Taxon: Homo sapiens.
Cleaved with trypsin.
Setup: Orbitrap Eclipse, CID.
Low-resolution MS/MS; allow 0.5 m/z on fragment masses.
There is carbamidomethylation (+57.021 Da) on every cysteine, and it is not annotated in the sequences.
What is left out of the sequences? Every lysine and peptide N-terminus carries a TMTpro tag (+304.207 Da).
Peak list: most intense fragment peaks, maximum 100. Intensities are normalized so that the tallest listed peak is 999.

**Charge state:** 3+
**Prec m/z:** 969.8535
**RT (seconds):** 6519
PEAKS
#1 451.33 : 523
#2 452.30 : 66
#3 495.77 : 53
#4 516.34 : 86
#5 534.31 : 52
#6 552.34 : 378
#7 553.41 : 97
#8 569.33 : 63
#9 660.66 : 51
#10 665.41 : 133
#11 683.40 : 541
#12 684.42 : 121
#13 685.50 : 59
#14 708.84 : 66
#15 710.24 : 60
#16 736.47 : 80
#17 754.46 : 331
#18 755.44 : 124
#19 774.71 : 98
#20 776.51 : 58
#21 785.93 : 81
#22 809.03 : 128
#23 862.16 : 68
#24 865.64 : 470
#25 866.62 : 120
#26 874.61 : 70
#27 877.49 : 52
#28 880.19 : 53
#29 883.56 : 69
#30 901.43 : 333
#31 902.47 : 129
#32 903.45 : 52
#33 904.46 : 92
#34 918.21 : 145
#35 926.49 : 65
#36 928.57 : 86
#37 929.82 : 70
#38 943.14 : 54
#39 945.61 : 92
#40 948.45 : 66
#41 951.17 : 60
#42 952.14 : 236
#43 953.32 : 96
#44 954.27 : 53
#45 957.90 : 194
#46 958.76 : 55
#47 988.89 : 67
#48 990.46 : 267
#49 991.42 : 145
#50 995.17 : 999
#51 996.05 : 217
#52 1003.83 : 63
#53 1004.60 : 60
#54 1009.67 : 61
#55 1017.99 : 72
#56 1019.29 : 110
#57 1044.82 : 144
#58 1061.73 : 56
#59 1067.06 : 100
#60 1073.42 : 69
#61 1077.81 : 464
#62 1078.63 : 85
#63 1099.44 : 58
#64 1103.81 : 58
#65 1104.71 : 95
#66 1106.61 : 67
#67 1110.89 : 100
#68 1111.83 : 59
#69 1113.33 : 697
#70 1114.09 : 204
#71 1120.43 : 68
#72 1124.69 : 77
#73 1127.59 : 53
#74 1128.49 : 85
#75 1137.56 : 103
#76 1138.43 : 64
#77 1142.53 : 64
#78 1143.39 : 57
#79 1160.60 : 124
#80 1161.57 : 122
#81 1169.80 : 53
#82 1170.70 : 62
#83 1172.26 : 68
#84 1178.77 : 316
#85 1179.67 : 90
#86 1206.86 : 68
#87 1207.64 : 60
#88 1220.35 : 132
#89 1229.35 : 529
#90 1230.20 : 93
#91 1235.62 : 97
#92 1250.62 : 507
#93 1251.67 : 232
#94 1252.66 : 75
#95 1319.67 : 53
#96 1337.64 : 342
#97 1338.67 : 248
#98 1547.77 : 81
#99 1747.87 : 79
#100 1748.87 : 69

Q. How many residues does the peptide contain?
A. Residue count: 21.

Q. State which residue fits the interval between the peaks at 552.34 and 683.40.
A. Observed difference: 131.06. Matching residue: methionine (M). Residue mass: 131.04.

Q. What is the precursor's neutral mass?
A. M = (m/z − 1.00728) × 3 = 2906.539 Da.

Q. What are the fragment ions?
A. 451.33 (y1 +K); 552.34 (y2 +T); 683.40 (y3 +M); 754.46 (y4 +A); 901.43 (y5 +F); 1160.60 (y8 +STA); 785.93 (y12++); 990.46 (b6); 1137.56 (b7 +F); 1250.62 (b8 +L); 1337.64 (b9 +S); 1547.77 (b11 +PL); 774.71 (b11++); 1747.87 (b13 +SI); 874.61 (b13++); 918.21 (b14++ +S); 1077.81 (b17++ +TAF); 1113.33 (b18++ +A); 1178.77 (b19++ +M); 1229.35 (b20++ +T); 665.41 (y3-H2O); 736.47 (y4-H2O); 883.56 (y5-H2O); 1142.53 (y8-H2O); 516.34 (b2-H2O); 1120.43 (b7-NH3); 1319.67 (b9-H2O); 708.84 (b10-H2O++); 809.03 (b12-H2O++); 865.64 (b13-H2O++); 995.17 (b16-H2O++); 1220.35 (b20-H2O++); 452.30 (y1 13C); 553.41 (y2 13C); 684.42 (y3 13C); 755.44 (y4 13C); 902.47 (y5 13C); 991.42 (b6 13C); 1138.43 (b7 13C); 1143.39 (y8-H2O 13C); 1251.67 (b8 13C); 1338.67 (b9 13C); 1748.87 (b13 13C)

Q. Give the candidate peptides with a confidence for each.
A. NDNDNIFLSPLSISTAFAMTK - very strong

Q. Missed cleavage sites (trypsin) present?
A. The peptide contains none.

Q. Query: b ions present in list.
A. b6, b7, b8, b9, b11, b13, b14, b17, b18, b19 and b20.

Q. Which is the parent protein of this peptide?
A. Antithrombin-III (SERPINC1, P01008), residues 103 to 123.